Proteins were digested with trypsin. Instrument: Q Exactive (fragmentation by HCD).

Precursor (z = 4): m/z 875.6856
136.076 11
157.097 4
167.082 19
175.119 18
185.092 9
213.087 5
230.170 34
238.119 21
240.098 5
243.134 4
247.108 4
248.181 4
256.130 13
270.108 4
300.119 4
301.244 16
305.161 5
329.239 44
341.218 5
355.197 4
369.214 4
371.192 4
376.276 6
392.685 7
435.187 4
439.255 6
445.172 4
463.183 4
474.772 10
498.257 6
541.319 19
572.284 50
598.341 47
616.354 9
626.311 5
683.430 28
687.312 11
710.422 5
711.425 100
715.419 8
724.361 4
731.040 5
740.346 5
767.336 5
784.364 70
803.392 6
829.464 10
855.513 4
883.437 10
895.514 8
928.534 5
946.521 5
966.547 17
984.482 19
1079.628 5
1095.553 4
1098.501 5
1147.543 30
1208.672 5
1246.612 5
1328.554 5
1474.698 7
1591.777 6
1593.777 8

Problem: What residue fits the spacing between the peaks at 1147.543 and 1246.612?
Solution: That is a gap of 99.069, so it matches valine (V) (residue mass 99.068).

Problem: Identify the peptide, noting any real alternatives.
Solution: [TMT6plex]-VPDGLPSALEQLYM[Oxidation]EHNNVYTVPDSYFR
Certainty: confident, 99%

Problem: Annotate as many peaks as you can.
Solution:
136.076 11 imm Y
157.097 4 internal-PS-CO
167.082 19 internal-PS-H2O
175.119 18 y1
185.092 9 internal-PS
213.087 5 internal-PD
230.170 34 tag ion
238.119 21 internal-PSA-H2O
240.098 5 ?
243.134 4 internal-LE
247.108 4 ?
248.181 4 ?
256.130 13 internal-PSA
270.108 4 internal-PDG
300.119 4 internal-PDS
301.244 16 a1
305.161 5 y2-NH3
329.239 44 b1
341.218 5 ?
355.197 4 internal-GLPS
369.214 4 internal-LPSA
371.192 4 internal-LEQ
376.276 6 ?
392.685 7 y6++
435.187 4 ?
439.255 6 ?
445.172 4 ?
463.183 4 internal-PDSY
474.772 10 ?
498.257 6 internal-PSALE
541.319 19 b3
572.284 50 y4
598.341 47 b4
616.354 9 ?
626.311 5 internal-PSALEQ
683.430 28 a5
687.312 11 y5
710.422 5 ?
711.425 100 b5
715.419 8 ?
724.361 4 ?
731.040 5 ?
740.346 5 ?
767.336 5 y6-NH3
784.364 70 y6
803.392 6 ?
829.464 10 ?
855.513 4 ?
883.437 10 y7
895.514 8 b7
928.534 5 ?
946.521 5 ?
966.547 17 b8
984.482 19 y8
1079.628 5 b9
1095.553 4 ?
1098.501 5 ?
1147.543 30 y9
1208.672 5 b10
1246.612 5 y10
1328.554 5 ?
1474.698 7 y12
1591.777 6 ?
1593.777 8 ?